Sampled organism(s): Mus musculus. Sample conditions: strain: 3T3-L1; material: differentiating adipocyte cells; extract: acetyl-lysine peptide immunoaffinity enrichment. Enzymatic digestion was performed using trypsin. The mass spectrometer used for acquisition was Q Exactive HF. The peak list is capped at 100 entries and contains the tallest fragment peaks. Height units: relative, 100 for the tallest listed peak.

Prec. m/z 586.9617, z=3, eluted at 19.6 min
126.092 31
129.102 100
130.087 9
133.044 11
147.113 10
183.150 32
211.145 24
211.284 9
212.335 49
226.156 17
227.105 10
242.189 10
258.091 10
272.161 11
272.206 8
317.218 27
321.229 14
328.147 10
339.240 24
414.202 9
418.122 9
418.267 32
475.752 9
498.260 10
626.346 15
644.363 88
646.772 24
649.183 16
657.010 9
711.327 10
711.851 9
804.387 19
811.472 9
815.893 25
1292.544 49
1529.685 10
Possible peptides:
1. KPLKPC[Carbamidomethyl]C[Carbamidomethyl]AC[Carbamidomethyl]PETK[Acetyl]K (confident, 99%)
Mods: carbamidomethylation on C6, carbamidomethylation on C7, carbamidomethylation on C9 and acetylation on K13; Molecular formula: C74H127N21O22S3; Monoisotopic mass: 1757.8627 Da; Error: +0.3 ppm; Explained intensity: 78%; Bond coverage: 9 of 13; Protein's organism: Mus musculus; Measured neutral mass: 1757.863 Da
Interpreted peaks: y1-H2O (129.102), y5 (644.363), y10 (1292.544), y3 (418.267), internal-PL-CO (183.150), Imm-K(ac)-NH3 (126.092), y2 (317.218), y13++ (815.893), b3 (339.240), y10++ (646.772), internal-PL (211.145), y6 (804.387), b2 (226.156), y5-H2O (626.346), b3-H2O (321.229), Imm-C(cam) (133.044), internal-TK[Acetyl] (272.161), internal-PC[Carbamidomethyl] (258.091), internal-PETK[Acetyl] (498.260), y1 (147.113), internal-PE (227.105), internal-PC[Carbamidomethyl]C[Carbamidomethyl] (418.122), y1-NH3 (130.087)